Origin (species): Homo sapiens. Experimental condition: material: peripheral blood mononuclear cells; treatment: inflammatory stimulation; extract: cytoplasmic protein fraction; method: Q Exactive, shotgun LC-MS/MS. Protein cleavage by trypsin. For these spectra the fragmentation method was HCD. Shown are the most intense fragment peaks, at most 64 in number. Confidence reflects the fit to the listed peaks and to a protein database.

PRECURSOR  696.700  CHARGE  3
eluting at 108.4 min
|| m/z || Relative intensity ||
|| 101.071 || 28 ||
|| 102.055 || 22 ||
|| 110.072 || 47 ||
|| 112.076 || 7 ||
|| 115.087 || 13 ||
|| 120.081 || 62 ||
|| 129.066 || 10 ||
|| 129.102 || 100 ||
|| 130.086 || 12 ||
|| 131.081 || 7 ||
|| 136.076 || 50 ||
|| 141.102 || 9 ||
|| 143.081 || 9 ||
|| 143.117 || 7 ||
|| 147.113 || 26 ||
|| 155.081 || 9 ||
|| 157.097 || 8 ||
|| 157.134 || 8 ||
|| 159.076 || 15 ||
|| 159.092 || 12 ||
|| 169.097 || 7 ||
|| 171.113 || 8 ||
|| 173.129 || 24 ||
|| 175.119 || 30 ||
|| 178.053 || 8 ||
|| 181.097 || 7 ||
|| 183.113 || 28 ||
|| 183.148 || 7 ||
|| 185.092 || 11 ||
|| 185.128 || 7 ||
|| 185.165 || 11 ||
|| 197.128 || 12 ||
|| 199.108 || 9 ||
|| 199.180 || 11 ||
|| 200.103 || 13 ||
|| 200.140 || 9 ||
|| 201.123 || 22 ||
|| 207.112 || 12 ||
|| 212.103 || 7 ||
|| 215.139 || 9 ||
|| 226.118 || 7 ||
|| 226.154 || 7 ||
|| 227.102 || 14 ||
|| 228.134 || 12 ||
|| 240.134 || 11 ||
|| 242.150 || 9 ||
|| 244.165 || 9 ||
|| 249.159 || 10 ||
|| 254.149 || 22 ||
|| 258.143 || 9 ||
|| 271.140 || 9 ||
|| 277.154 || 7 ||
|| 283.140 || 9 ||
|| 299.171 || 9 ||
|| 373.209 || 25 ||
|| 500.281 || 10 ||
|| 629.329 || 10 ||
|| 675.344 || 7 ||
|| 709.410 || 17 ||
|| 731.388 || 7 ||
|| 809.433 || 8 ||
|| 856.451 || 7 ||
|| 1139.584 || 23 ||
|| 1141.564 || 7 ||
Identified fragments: 147.113 -> y1 | 373.209 -> y3 | 629.329 -> y6 | 856.451 -> y8 | 1139.584 -> y10 | 201.123 -> b2 | 129.102 -> y1-H2O | 130.086 -> y1-NH3 | 258.143 -> y2-H2O | 183.113 -> b2-H2O | 254.149 -> b3-H2O | 173.129 -> a2 | 244.165 -> a3 | 271.140 -> internal-AAQ | 299.171 -> internal-AQV | 101.071 -> Q immonium | 102.055 -> E immonium | 110.072 -> H immonium | 159.092 -> W immonium
Interpretation: LSAAQVLQ[Deamidated]HPWVQGQAPEK
Probability: 0.60
Other contenders: LSAAQ[Deamidated]VLQHPWVQGQAPEK (prob. 0.25)
Protein's organism: Homo sapiens